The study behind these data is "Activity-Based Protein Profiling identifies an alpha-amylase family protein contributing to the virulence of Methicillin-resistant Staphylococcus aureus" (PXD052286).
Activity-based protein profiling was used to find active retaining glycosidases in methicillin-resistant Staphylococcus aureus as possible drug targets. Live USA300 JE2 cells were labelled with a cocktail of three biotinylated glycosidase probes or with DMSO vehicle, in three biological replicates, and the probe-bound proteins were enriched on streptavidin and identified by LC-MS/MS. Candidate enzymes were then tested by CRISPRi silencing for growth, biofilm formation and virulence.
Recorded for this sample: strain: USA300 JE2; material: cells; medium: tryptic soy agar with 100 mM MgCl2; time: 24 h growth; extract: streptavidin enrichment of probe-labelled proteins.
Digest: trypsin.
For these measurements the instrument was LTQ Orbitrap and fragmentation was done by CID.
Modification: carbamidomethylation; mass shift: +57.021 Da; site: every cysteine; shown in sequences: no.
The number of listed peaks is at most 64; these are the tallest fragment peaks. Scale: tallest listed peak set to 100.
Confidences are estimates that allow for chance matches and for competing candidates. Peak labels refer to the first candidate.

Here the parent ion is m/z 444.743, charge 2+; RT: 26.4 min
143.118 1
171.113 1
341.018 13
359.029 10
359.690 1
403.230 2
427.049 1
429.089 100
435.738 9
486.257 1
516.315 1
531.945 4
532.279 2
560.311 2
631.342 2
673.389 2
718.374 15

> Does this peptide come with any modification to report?
Negative.

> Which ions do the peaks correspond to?
403.230 y3, 516.315 y4, 631.342 y5, 718.374 y6, 359.690 y6++, 171.113 b2, 486.257 b5, 143.118 a2, 435.738 precursor-H2O++

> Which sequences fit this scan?
1. GISDIDLR, 99%

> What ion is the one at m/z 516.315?
Peak m/z 516.315 -> y4: the last 4 residues (IDLR), charge 1+.

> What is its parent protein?
Protein map (map, Q53599), residues 94 to 101 (not unique: other genes encoding it, 23).

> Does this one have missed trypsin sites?
No site was missed.